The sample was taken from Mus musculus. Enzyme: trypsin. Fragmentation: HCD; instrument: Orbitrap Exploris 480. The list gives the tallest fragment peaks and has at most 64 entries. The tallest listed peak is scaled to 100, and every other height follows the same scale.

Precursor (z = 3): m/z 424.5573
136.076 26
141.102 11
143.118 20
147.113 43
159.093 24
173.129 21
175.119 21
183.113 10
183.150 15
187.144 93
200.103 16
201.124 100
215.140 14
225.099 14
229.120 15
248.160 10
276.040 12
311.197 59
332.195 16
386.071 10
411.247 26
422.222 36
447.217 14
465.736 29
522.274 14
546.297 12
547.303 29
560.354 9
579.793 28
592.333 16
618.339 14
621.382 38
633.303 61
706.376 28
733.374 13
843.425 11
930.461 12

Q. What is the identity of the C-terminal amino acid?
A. Lysine, i.e. K.

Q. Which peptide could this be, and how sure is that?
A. LDLSHNGLSSTK
Match confidence: confident
Close rivals: none close

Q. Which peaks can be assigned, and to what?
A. 147.113 [y1], 248.160 [y2], 422.222 [y4], 592.333 [y6], 706.376 [y7], 843.425 [y8], 930.461 [y9], 465.736 [y9++], 522.274 [y10++], 579.793 [y11++], 229.120 [b2], 159.093 [y3-H2O++], 201.124 [a2]

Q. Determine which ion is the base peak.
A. The ion at m/z 201.124 is a2, corresponding to the first 2 residues (LD), charge 1+, minus CO.

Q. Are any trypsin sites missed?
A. Missed cleavages: none.

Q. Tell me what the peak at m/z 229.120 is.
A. At m/z 229.120: b2, corresponding to the first 2 residues (LD), charge 1+.